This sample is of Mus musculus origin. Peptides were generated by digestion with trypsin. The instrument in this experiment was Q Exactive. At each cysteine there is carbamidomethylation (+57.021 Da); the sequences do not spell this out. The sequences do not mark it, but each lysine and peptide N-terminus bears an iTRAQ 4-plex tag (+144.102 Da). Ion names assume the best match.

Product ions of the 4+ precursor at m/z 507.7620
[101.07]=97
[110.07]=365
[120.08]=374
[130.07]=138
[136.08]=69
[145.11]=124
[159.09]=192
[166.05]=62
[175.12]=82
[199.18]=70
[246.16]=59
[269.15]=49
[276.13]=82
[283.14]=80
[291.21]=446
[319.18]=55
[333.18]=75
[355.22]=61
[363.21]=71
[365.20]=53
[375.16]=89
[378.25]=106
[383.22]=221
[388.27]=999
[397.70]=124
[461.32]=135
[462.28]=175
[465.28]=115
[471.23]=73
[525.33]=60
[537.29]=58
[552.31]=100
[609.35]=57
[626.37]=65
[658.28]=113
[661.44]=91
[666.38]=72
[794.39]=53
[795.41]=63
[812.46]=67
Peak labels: 291.21 -> y_1; 388.27 -> y_2; 525.33 -> y_3; 626.37 -> y_4; 812.46 -> y_5; 246.16 -> b_1; 383.22 -> b_2; 537.29 -> b_4; 269.15 -> b_4(2+); 333.18 -> b_5(2+); 794.39 -> b_6; 397.70 -> b_6(2+); 471.23 -> b_7(2+); 609.35 -> y_4-NH3; 365.20 -> b_2-H2O; 355.22 -> a_2; 276.13 -> int(FQ); 283.14 -> int(PGQ); 101.07 -> immonium Q; 110.07 -> immonium H; 120.08 -> immonium F; 159.09 -> immonium W; 145.11 -> whole tag
Best match: THPGQEFFQWTHPK (0.99)
Chemical formula: C90[13C]6H134N24[15N]2O23 | Theoretical neutral mass: 2027.0257 Da | Error: -3.4 ppm | Bond coverage: 11 of 13 | Protein: Testis-expressed protein 26 (Tex26, Q0VB26) | Organism: Mus musculus | Measured neutral mass: 2027.019 Da